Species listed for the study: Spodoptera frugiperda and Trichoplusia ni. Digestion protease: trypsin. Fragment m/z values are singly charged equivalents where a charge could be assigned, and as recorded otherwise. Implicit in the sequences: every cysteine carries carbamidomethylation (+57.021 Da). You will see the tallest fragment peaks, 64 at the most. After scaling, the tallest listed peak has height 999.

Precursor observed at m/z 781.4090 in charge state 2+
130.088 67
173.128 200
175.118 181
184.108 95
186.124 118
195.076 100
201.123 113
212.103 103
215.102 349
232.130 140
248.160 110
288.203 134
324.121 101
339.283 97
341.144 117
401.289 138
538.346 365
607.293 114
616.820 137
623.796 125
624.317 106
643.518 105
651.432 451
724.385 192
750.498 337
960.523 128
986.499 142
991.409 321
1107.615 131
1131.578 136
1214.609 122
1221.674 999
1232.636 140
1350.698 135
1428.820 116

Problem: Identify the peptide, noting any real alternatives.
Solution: NPENDNQVLHILR (confidence 99%)

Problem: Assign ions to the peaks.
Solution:
mz,ion
175.118,y1
184.108,a2
195.076,b2-NH3
212.103,b2
288.203,y2
324.121,b3-NH3
341.144,b3
401.289,y3
538.346,y4
651.432,y5
724.385,y12²⁺
750.498,y6
1107.615,y9
1221.674,y10
1350.698,y11

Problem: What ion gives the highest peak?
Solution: m/z 1221.674 represents y10, namely the last 10 residues (NDNQVLHILR), charge 1+.

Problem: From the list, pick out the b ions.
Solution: b2 and b3.